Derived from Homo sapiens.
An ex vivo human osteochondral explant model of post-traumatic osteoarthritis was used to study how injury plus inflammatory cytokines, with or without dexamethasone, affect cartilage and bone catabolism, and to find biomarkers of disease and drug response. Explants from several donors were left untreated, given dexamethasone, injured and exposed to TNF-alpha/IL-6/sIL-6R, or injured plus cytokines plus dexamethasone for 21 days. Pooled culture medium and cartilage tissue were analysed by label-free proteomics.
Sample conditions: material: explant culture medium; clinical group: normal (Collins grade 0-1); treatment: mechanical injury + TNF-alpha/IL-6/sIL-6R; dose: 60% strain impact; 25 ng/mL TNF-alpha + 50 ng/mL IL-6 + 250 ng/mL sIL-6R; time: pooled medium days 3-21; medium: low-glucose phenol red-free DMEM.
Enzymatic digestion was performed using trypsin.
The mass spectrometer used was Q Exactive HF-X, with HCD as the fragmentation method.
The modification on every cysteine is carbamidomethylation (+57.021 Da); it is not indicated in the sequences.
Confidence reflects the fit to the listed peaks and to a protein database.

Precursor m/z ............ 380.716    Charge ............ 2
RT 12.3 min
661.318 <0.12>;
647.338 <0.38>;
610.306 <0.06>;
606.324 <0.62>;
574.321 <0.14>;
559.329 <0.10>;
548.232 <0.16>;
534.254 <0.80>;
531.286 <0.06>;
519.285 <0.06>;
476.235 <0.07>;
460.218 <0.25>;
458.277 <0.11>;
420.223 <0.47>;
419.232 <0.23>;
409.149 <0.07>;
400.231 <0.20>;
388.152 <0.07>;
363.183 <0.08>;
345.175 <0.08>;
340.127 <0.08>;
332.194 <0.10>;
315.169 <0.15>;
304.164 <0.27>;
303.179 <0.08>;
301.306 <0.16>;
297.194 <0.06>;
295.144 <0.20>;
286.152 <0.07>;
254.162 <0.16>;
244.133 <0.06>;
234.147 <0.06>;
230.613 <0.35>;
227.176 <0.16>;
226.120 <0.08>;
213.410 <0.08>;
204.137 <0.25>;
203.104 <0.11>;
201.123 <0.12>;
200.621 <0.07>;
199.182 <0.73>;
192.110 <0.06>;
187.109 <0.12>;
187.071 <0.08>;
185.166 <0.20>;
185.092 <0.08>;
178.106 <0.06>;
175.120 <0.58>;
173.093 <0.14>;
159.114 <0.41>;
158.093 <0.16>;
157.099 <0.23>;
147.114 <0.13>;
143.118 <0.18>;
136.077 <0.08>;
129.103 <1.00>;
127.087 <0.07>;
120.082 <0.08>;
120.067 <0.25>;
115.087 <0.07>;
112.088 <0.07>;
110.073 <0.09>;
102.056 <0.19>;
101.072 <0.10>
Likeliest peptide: LLDSQGK [moderate] or ILDSQGK [very weak]
Leucine and isoleucine cannot be told apart here.
Labelled peaks, assuming the first: [(101.07, "immonium Q"), (129.10, "y1-H2O"), (147.11, "y1"), (187.11, "y2-NH3"), (199.18, "a2"), (204.14, "y2"), (227.18, "b2"), (315.17, "y3-NH3"), (332.19, "y3"), (419.23, "y4"), (534.25, "y5"), (647.34, "y6")]